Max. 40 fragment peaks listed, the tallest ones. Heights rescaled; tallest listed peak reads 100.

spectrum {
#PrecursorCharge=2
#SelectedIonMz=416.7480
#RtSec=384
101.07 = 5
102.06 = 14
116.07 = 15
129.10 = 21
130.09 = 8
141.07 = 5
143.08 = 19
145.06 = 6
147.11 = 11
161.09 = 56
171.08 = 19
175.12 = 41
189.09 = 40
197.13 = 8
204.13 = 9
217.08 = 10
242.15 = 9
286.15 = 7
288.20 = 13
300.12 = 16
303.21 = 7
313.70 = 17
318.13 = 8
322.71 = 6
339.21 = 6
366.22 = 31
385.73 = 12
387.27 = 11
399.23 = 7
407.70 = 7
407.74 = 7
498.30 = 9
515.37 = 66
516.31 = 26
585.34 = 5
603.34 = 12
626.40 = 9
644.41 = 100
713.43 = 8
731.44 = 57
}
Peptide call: TSEVLRK, probability 99%
Intensity explained: 70% | Bond coverage: 5 of 6 | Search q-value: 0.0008 | From protein: Mitochondrial import inner membrane translocase subunit TIM44 (TIMM44, O43615) | Protein's organism: Homo sapiens | Order not shown by the fragments: V4-L5
Fragment assignments: 644.41 y5 | 515.37 y4 | 731.44 y6 | 161.09 a2 | 189.09 b2 | 366.22 y6^2+ | 129.10 y1-18 | 171.08 b2-18 | 313.70 y5-18^2+ | 300.12 b3-18 | 102.06 imm E | 147.11 y1 | 217.08 int SE | 626.40 y5-18 | 498.30 int EVLR | 713.43 y6-18 | 130.09 y1-17 | 318.13 b3 | 303.21 y2 | 407.74 precursor-18^2+ | 322.71 y5^2+

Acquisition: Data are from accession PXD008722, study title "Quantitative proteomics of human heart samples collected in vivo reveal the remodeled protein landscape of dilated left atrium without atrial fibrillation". The sample under study is from Homo sapiens. Proteins were subjected to digestion with trypsin. Acquisition details: instrument Q Exactive, fragmentation HCD.